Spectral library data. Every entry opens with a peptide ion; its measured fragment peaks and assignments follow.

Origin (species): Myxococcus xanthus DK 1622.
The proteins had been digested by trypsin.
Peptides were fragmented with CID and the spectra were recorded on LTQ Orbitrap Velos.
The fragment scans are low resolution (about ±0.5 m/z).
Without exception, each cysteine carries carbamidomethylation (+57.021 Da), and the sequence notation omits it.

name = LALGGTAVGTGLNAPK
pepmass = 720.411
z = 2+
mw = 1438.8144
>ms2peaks
244.0 [65]
253.2 [42]
315.2 [74] <y3>
343.1 [51]
429.2 [102] <y4>
453.3 [49]
471.2 [57]
480.2 [46]
481.4 [47]
485.2 [44]
495.3 [127] <b6-H2O>
499.6 [43]
501.3 [47]
512.4 [45]
513.4 [75] <b6>
528.3 [53]
539.5 [44]
542.4 [70] <y5>
556.4 [72] <a7>
563.1 [68]
564.6 [56]
566.5 [181] <b7-H2O>
567.5 [53] <b7-H2O 13C>
570.4 [58]
584.3 [121] <b7>
585.2 [48] <b7 13C>
588.3 [75]
599.4 [151] <y6>
600.4 [71] <y6 13C>
606.3 [43]
611.5 [56]
613.1 [139]
619.7 [289]
621.0 [183]
627.3 [76]
628.5 [347] <y14²⁺>
634.5 [384]
641.7 [48]
646.6 [44]
654.4 [55]
655.3 [103]
655.9 [39]
656.6 [39]
663.9 [48]
665.4 [386] <b8-H2O>
666.3 [138] <b8-H2O 13C>
677.4 [69]
683.4 [352] <b8>
684.4 [101] <b8 13C>
690.2 [43]
691.5 [42]
692.6 [77]
697.4 [51]
698.2 [98]
700.4 [158] <y7>
701.4 [112]
702.5 [450]
703.3 [270]
704.3 [125]
710.3 [146]
711.2 [217]
712.0 [77]
739.5 [51] <y8-H2O>
740.6 [98] <b9>
741.6 [75]
757.5 [1000] <y8>
758.6 [302] <y8 13C>
811.4 [81]
823.7 [56]
827.6 [51]
829.6 [66]
856.5 [500] <y9>
857.7 [167] <y9 13C>
879.5 [54]
909.8 [45]
927.7 [366] <y10>
928.7 [114] <y10 13C>
956.7 [52]
993.6 [47] <b12-H2O>
1009.7 [141]
1010.7 [59]
1011.6 [41]
1028.6 [106] <y11>
1029.7 [39] <y11 13C>
1085.7 [91] <y12>
1086.7 [54] <y12 13C>
1097.7 [50]
1124.6 [64] <y13-H2O>
1125.8 [97] <b13>
1139.7 [74]
1140.7 [46]
1142.7 [183] <y13>
1143.6 [74] <y13 13C>
1152.8 [46]
1178.9 [59]
1179.8 [41]
1196.8 [81] <b14>
1197.7 [80]
1211.9 [51]
1255.9 [40]
Probability correct: 99%